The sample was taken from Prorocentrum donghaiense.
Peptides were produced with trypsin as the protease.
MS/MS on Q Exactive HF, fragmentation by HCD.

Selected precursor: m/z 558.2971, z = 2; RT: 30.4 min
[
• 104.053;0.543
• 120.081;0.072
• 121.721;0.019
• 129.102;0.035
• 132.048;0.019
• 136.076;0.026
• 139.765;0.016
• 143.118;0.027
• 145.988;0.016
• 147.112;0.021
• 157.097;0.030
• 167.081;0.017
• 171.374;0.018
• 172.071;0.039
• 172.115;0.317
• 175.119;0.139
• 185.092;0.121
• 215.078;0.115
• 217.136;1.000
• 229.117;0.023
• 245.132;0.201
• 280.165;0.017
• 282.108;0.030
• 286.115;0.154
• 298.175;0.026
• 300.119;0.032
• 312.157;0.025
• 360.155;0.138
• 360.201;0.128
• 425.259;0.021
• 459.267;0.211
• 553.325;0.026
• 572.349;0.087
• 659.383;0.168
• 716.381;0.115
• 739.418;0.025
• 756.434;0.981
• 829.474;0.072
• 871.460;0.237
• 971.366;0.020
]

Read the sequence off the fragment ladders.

The precursor sits at m/z 558.2971 with charge 2+, so the neutral mass is 1114.580 Da.

y series, reading in from the C-terminus, initial value water plus a proton (19.018):
y1 175.119: +156.101 = R
y3 360.201: +185.082 = a gap (could be A + N, or G + Q, in either order)
y4 459.267: +99.066 = V
y5 572.349: +113.082 = L/I
y6 659.383: +87.034 = S
y7 756.434: +97.051 = P
y8 871.460: +115.026 = D
The gap from the last y ion to the whole peptide (MH+) is 244.13, which corresponds to a gap (could be F + P, or L/I + M, in either order)

For the b series, read from the N-terminus and start from a proton (1.007):
b2 245.132: +244.125 = a gap (could be F + P, or L/I + M, in either order)
b3 360.155: +115.023 = D

The steps fix {244.125}DPSLV{185.082}R, where a mass stands for residues that they leave open. Any L could be I.

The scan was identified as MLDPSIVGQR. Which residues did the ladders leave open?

The gap of 244.125 is ML, calculated 244.125.
The gap of 185.082 is GQ, calculated 185.080.
Peptide mass: 1114.580 Da (calculated).

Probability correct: 99%
Fragment assignments:
- 175.12: y1
- 360.20: y3
- 459.27: y4
- 572.35: y5
- 659.38: y6
- 756.43: y7
- 871.46: y8
- 245.13: b2
- 360.16: b3
- 739.42: y7-NH3
- 217.14: a2
- 129.10: int(VG-CO)
- 157.10: int(VG)
- 167.08: int(PS-H2O)
- 185.09: int(PS)
- 229.12: int(LD)
- 280.17: int(PSI-H2O)
- 282.11: int(DPS-H2O)
- 298.18: int(PSI)
- 300.12: int(DPS)
- 104.05: Imm-M